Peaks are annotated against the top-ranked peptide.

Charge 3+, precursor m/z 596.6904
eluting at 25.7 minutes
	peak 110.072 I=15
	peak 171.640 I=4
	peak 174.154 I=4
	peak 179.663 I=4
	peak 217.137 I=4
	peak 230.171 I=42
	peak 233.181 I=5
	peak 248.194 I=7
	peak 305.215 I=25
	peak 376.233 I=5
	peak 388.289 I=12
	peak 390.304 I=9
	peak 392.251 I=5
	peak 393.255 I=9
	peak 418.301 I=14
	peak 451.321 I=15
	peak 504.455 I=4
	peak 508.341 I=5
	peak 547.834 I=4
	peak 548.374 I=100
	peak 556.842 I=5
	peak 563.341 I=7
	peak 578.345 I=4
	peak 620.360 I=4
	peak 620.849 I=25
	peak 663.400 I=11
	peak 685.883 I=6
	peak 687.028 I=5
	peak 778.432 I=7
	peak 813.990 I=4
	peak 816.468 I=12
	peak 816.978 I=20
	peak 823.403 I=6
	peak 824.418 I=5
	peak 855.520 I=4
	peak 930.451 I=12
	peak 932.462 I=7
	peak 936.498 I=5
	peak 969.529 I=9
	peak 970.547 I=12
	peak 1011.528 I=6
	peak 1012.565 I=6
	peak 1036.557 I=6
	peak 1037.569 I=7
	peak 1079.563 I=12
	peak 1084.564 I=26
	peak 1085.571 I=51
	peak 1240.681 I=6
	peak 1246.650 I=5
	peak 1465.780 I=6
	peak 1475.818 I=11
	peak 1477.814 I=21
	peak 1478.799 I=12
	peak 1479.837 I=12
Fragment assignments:
451.321	y1 +K(+304.21)
548.374	y2 +P
663.400	y3 +D
778.432	y4 +D
685.883	y6²⁺ +C(+57.02)K(+304.21)
418.301	b1 +(+304.21)-L
563.341	b4²⁺ +C(+57.02)K(+304.21)D
1240.681	b5 +D
620.849	b5²⁺
390.304	a1
305.215	cleaved tag
Assignment: (+304.21)-LC(+57.02)K(+304.21)DDPK(+304.21) (secure)
Molecular formula: C60[13C]21H137N13[15N]6O22S
Matched intensity: 35%
Backbone bonds with an ion: 5 of 6
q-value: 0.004
Protein match: Plexin-A2 (Plxna2, P70207)
Organism: Mus musculus
Order taken from the database: C2-K3

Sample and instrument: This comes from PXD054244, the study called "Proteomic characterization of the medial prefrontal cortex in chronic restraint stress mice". Material from Mus musculus was analysed. Experimental condition: material: medial prefrontal cortex. The sample was digested using trypsin. The experiment used Orbitrap Fusion Lumos as its mass spectrometer.